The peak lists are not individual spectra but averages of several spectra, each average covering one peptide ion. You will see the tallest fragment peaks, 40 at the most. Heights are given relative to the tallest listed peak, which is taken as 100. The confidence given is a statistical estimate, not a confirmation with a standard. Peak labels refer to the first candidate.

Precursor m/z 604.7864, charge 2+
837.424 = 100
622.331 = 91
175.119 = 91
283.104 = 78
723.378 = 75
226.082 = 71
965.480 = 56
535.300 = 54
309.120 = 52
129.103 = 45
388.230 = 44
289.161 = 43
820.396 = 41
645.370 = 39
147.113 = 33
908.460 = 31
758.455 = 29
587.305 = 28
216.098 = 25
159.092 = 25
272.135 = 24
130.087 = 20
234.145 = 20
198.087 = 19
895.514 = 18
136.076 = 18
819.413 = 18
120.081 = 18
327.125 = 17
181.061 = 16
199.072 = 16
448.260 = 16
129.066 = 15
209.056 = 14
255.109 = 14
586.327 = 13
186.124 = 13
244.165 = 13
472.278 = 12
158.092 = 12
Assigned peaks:
y1 +R 175.119
y2 +N 289.161
y3 +V 388.230
y4 +F 535.300
y5 +S 622.331
y6 +T 723.378
y7 +N 837.424
y8 +A 908.460
y9 +G 965.480
y1-17 158.092
y2-17 272.135
y7-18 819.413
y7-17 820.396
b2-18 226.082
b3-18 283.104
a2 216.098
internal-GA 129.066
Imm-F 120.081
Match: ENGANTSFVNR - almost certain
Molecular formula: C49H77N17O19
Monoisotopic mass: 1207.5582 Da
Protein: Bifunctional protein PutA (putA, P09546)
Protein positions: 559-569
Order not shown by the fragments: E1-N2

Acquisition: Derived from Escherichia coli. Fragmentation by HCD.